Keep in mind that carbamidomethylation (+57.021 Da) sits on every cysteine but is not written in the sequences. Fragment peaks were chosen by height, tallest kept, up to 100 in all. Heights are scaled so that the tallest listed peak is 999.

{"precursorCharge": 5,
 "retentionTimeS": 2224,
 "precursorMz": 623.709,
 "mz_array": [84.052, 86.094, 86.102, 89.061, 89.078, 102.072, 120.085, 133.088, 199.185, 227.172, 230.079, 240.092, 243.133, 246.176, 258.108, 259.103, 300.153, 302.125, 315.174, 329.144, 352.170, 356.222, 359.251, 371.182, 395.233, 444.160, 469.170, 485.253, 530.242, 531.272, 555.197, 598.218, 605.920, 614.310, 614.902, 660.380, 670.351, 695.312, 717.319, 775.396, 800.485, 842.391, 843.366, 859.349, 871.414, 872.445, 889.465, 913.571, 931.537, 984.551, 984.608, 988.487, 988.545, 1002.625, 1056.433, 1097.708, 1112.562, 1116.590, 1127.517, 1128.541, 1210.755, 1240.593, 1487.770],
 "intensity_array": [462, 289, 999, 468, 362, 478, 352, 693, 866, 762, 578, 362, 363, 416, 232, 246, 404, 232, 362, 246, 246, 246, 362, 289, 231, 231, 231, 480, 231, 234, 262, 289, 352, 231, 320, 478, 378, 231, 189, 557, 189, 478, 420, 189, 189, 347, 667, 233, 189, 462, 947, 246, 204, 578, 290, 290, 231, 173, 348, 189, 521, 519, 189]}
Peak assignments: y2 +VK (246.18), y6 (660.38), y8 +ND (889.47), y9 +V (988.55), y10 +Q (1116.59), b2 +LL (227.17), b3 +E (356.22), b4 +E (485.25), b6 +QG (670.35), b8 +GD (842.39), b11 +VDA (1127.52), b12 +L (1240.59), y8-NH3 (872.45), y14-NH3 (1487.77), int DAL (300.15), int VND (329.14), imm L/I (86.09)
Best candidate: LLEEQGGDVDALIEQMGLSQVNDTEAIVK (probable, 90%)
Chemical formula: C132H220N34O50S
Calculated monoisotopic mass: 3113.5438 Da
Protein match: Aspartyl/glutamyl-tRNA(Asn/Gln) amidotransferase subunit B (gatB, O25372)
Protein positions: 394-422
Residues the ladder does not order: Q5-G6, G7-D8, V9-A11, I13-S19, N22-D23, T24-I27, V28-K29

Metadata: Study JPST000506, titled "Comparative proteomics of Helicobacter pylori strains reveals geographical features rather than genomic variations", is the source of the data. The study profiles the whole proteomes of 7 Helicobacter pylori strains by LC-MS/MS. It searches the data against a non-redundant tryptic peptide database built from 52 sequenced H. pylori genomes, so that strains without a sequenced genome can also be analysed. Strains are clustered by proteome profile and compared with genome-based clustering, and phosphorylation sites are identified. Recorded for this sample: organism: Helicobacter pylori. The proteins underwent trypsin digestion.